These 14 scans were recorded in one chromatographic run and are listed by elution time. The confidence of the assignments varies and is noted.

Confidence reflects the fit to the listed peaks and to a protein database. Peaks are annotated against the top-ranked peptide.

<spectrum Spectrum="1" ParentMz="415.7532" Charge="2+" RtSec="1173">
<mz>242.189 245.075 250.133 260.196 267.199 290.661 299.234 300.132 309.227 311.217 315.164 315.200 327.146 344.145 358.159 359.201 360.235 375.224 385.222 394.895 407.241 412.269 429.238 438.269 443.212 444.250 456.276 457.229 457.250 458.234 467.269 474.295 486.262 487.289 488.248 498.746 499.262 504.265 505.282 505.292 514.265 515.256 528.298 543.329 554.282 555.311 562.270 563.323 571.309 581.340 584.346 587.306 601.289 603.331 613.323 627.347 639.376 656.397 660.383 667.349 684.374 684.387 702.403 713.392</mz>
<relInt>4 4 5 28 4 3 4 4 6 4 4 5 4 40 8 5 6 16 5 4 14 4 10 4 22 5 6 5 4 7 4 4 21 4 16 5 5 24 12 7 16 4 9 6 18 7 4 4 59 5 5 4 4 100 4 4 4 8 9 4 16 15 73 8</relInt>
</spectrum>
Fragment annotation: 603.33 = y5, 702.40 = y6, 571.31 = b5, 344.15 = internal DLD, 260.20 = y2, 443.21 = internal VDLD, 554.28 = b5-17, 375.22 = y3, 684.39 = b6, 407.24 = parent-17^2, 656.40 = a6, 456.28 = b4, 457.23 = internal DLDI, 315.20 = a3, 438.27 = b4-18
Leading candidate: KVDLDIK
Est. probability: 0.50
Observed mass: 829.492 Da

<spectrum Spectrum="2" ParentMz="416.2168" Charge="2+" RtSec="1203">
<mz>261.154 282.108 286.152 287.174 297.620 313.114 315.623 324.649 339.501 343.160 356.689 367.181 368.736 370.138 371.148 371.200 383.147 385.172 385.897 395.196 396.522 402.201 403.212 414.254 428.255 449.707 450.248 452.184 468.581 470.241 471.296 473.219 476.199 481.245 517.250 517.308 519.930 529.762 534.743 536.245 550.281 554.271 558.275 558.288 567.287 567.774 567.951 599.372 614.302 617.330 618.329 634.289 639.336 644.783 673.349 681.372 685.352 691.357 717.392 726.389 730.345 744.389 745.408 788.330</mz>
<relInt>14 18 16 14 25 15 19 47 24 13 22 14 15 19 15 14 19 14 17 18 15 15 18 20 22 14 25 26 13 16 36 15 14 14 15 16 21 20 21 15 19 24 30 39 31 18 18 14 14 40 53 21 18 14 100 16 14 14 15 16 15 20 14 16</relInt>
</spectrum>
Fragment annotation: no assignments
Leading candidate: no peptide assigned
Observed mass: 830.419 Da

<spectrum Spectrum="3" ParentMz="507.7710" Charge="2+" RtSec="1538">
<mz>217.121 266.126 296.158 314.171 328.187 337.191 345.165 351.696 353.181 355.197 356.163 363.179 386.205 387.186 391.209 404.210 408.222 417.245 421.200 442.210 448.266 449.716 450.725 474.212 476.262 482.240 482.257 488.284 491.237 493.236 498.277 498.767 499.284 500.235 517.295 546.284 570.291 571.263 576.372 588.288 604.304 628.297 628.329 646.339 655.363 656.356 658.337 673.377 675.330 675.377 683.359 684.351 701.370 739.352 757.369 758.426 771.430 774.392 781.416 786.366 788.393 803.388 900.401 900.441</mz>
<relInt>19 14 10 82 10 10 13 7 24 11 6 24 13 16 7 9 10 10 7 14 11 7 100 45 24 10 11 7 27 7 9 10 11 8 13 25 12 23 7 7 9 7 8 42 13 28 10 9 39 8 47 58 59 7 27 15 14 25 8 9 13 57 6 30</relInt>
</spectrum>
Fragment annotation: no assignments
Leading candidate: unknown
Observed mass: 1013.527 Da
Seems to contain ions of: IPQEEIER (2+), giving 417.25 = y3, 546.28 = y4, 675.33 = y5, 803.39 = y6, 900.44 = y7

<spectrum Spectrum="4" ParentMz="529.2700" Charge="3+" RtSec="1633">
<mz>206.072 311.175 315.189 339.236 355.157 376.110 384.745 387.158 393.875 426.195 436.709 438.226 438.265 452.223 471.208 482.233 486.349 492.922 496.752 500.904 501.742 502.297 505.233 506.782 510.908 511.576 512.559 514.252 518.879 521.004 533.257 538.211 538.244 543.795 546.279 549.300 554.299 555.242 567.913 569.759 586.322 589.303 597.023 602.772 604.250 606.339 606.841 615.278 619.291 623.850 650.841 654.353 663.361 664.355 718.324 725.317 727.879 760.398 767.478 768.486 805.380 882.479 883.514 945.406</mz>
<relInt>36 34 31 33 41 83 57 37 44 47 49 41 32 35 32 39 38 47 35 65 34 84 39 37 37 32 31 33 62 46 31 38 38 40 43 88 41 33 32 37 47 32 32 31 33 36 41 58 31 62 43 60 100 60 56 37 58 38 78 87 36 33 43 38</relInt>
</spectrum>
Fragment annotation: no assignments
Leading candidate: unknown
Observed mass: 1584.788 Da

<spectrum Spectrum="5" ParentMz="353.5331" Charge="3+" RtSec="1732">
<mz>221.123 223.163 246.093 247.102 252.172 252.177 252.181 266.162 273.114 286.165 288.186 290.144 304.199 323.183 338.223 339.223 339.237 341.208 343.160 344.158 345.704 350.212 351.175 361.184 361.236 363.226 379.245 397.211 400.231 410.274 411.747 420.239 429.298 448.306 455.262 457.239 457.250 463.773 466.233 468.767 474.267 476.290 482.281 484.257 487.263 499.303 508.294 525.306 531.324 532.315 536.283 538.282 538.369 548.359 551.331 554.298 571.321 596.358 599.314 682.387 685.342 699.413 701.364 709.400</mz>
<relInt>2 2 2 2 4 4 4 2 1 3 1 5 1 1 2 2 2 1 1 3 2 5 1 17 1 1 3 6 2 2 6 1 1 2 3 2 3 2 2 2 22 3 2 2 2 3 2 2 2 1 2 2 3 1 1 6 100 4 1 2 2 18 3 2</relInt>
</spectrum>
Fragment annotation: 571.32 = y5, 474.27 = y4, 699.41 = y6, 361.18 = y3, 397.21 = internal PLAD, 554.30 = y5-17, 290.14 = y2, 350.21 = y6^2, 286.17 = y5^2, 455.26 = y8-17^2, 344.16 = y3-17, 457.24 = y4-17, 410.27 = internal KPLA, 682.39 = y6-17, 463.77 = y8^2, 339.24 = internal IKP, 487.26 = b4, 246.09 = b2, 341.21 = y6-18^2
Leading candidate: MNIKPLADR as its M+1 isotope
Est. probability: 0.90
Observed mass: 1057.577 Da (M+1 peak)

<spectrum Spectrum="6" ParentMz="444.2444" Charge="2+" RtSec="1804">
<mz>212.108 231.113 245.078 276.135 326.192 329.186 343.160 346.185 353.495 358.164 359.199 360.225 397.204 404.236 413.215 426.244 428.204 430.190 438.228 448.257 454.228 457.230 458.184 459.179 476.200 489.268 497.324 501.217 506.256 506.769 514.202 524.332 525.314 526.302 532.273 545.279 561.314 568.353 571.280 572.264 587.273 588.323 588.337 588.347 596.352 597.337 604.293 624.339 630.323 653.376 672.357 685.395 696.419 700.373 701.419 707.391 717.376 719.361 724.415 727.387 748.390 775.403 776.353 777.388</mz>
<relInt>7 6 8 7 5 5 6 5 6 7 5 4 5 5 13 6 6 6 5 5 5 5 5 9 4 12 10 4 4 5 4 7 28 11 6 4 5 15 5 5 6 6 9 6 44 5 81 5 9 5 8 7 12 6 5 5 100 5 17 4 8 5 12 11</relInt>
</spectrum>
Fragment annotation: 717.38 = y6, 604.29 = y5, 489.27 = y4, 358.16 = internal IDE, 343.16 = internal EVN, 587.27 = y5-17, 457.23 = internal IDEV, 359.20 = y6^2, 360.23 = y3
Leading candidate: GIIDEVNK
Est. probability: 0.60
Observed mass: 886.474 Da

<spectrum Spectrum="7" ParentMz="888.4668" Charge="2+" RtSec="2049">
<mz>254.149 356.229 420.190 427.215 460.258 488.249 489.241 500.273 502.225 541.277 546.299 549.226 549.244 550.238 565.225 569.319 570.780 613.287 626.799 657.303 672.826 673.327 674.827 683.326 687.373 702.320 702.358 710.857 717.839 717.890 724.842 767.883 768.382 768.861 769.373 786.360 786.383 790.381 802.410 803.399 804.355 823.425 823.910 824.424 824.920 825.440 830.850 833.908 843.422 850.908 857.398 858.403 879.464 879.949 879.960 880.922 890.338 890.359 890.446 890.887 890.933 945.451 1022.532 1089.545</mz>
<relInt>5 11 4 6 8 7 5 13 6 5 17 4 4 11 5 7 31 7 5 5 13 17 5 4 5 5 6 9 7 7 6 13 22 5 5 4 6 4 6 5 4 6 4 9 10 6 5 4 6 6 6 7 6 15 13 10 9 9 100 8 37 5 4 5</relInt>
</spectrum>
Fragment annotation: no assignments
Leading candidate: none found
Observed mass: 1774.919 Da

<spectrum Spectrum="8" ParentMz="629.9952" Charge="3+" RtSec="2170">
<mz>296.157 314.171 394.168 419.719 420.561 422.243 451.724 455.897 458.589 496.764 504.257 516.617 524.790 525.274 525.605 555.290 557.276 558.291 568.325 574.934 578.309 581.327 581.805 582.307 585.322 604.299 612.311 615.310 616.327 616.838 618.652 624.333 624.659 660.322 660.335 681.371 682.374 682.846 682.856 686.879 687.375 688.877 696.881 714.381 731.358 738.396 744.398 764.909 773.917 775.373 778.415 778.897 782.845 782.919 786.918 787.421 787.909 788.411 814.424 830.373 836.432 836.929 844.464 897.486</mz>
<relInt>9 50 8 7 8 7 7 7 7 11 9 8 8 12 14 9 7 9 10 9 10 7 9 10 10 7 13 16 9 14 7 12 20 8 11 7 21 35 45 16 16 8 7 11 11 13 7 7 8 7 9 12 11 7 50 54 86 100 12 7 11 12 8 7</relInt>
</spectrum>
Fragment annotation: no assignments
Leading candidate: no confident match
Observed mass: 1886.964 Da

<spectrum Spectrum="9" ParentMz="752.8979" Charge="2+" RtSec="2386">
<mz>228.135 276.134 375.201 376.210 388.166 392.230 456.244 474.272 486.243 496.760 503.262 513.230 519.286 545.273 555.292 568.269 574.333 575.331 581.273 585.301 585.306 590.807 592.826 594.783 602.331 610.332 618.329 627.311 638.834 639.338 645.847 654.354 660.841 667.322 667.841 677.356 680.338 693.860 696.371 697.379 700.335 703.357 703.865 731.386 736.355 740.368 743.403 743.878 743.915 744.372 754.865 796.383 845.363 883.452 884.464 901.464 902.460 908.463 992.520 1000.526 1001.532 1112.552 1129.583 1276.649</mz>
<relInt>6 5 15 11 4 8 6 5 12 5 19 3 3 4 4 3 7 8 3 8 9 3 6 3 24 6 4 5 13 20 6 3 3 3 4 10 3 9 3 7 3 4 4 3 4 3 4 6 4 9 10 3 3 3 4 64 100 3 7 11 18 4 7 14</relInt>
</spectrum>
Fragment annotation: 902.46 = y7, 602.33 = y5, 1001.53 = y8, 375.20 = b6-17^2, 744.37 = parent-17^2, 585.30 = y5-17, 474.27 = y4, 1112.55 = y9-18, 680.34 = y11-17^2
Leading candidate: KVFEVYHQEIGR
Est. probability: 0.20
Next best: VFQQGAEHLYRR as its M+1 isotope (prob. 0.10)
More than one peptide fits the precursor and some of the fragments.
Observed mass: 1503.781 Da
Further peaks fit a co-eluting peptide: VQFQVPQGTELEK (2+), giving 228.14 = b2, 503.26 = b4, 884.46 = b8, 901.46 = y8, 1000.53 = y9

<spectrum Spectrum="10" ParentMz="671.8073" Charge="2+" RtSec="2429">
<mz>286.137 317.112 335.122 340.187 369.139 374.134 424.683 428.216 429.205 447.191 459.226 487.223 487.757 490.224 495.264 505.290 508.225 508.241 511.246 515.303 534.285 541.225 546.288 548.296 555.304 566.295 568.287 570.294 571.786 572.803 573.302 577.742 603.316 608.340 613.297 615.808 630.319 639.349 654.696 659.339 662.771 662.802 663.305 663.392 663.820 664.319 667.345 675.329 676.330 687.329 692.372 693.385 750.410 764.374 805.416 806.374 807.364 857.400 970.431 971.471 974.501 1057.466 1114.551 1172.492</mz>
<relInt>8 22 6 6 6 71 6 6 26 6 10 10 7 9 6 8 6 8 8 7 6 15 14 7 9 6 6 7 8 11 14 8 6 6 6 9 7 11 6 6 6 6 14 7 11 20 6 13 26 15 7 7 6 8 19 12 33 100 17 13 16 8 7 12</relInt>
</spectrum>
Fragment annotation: no assignments
Leading candidate: unknown
Observed mass: 1341.600 Da

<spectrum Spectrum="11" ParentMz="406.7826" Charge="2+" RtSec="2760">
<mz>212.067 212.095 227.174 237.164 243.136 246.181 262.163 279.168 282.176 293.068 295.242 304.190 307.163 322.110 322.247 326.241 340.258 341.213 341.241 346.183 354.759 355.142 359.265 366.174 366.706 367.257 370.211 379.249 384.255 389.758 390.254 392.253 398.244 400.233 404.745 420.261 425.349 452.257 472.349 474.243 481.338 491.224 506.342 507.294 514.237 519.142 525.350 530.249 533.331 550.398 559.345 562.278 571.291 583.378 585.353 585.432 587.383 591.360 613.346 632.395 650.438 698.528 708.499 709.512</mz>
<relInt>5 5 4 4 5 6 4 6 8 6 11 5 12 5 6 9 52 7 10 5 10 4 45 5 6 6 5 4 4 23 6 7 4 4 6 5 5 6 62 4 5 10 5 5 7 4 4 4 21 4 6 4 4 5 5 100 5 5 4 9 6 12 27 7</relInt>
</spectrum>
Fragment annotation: 585.43 = y5, 472.35 = y4, 340.26 = internal LLI, 359.27 = y3, 326.24 = internal ILV, 246.18 = y2
Leading candidate: NLLILVK
Est. probability: 0.90
Observed mass: 811.551 Da

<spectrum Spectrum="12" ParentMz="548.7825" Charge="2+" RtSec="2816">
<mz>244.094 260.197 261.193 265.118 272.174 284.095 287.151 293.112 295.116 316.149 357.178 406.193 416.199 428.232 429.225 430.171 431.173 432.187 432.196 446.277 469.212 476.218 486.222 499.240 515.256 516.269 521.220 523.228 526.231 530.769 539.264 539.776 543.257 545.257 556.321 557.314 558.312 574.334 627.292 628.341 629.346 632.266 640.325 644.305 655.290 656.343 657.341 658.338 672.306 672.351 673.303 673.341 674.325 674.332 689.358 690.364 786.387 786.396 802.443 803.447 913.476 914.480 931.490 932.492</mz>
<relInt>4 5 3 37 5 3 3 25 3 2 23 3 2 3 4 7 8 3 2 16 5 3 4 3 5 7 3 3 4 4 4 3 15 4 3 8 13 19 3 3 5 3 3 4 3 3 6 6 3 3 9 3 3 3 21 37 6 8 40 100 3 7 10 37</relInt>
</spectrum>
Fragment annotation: no assignments
Leading candidate: unidentified
Observed mass: 1095.550 Da
Seems to contain ions of: YELDQWLK (2+), giving 260.20 = y2, 293.11 = b2, 446.28 = y3, 521.22 = b4, 574.33 = y4, 689.36 = y5, 802.44 = y6, 931.49 = y7

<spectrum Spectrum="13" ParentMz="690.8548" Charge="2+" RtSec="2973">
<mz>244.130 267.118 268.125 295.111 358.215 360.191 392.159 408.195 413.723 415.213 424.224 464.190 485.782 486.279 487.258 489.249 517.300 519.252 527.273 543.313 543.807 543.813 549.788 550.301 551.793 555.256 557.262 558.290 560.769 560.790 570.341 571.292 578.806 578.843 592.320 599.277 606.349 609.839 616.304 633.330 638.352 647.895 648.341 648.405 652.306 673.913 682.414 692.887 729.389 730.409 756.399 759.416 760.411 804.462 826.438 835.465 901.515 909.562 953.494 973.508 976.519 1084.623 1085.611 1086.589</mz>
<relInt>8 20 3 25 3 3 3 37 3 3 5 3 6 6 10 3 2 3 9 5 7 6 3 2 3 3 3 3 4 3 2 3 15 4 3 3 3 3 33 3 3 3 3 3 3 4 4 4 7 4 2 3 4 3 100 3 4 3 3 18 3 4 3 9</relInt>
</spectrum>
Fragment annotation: 826.44 = y7, 408.20 = b3, 616.30 = y5, 295.11 = b2, 267.12 = a2, 973.51 = y8, 487.26 = y8^2, 1086.59 = y9, 543.81 = y9^2, 729.39 = y6, 424.22 = internal YLF, 652.31 = b5, 413.72 = y7^2, 599.28 = y5-17, 519.25 = y4, 358.22 = internal LFP, 555.26 = b4
Leading candidate: MYLFPIPQSER
Est. probability: 0.99
Observed mass: 1379.695 Da

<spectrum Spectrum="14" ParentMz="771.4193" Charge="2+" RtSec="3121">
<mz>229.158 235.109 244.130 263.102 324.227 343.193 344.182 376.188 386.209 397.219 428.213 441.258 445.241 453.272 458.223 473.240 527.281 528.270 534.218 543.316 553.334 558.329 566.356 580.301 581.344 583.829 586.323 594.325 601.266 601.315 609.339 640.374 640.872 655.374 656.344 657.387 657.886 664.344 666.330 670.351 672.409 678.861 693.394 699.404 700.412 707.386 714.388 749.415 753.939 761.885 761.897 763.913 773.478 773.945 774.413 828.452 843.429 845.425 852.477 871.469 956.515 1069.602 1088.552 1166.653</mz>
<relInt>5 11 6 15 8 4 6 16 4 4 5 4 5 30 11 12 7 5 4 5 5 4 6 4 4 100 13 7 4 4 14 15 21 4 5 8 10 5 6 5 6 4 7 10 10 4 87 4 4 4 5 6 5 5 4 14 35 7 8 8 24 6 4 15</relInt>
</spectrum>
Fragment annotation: no assignments
Leading candidate: unknown
Observed mass: 1540.824 Da

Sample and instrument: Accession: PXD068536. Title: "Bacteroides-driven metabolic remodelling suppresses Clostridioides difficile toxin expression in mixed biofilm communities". Sample organism: Phocaeicola dorei CL02T00C15. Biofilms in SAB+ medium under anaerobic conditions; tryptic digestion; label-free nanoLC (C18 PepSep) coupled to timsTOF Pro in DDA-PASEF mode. Sample details: strain: CL02T00C15; medium: SAB+ broth. Protease for the digest: trypsin. The instrument used was timsTOF Pro.